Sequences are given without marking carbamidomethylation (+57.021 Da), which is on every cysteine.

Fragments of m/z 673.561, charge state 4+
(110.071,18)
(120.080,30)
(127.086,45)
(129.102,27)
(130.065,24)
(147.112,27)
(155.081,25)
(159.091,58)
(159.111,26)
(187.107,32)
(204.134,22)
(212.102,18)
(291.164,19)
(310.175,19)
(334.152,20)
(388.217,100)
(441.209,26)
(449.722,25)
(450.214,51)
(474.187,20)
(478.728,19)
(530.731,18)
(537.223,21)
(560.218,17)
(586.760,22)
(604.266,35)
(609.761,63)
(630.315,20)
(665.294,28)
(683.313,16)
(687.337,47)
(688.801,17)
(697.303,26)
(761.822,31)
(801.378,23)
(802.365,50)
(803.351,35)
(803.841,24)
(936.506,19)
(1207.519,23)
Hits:
#1 NN[+0.9840]GGGHANHSLFWETIGPNGGGQPSGK [70%]
#2 N[+0.9840]NGGGHANHSLFWETIGPNGGGQPSGK [20%]
#3 NNGGGHAN[+0.9840]HSLFWETIGPNGGGQPSGK [10%]
Neutral mass: 2690.215 Da
Peak annotations, assuming the first:
110.071  immonium H
120.080  immonium F
127.086  int. GP-CO
129.102  y1-H2O
147.112  y1
155.081  int. GP
159.091  immonium W
187.107  y2-NH3
204.134  y2
212.102  int. PN
291.164  y3
334.152  int. FW
388.217  y4
441.209  y10-NH3^2
449.722  y10^2
474.187  b10^2
530.731  b11^2
604.266  b12^2
630.315  y7
687.337  y8
697.303  b13^2
761.822  b14^2
801.378  y9
803.351  b15-H2O^2
803.841  b15-NH3^2
1207.519  b12

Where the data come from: Protein cleavage by trypsin. Measured on Q Exactive (HCD).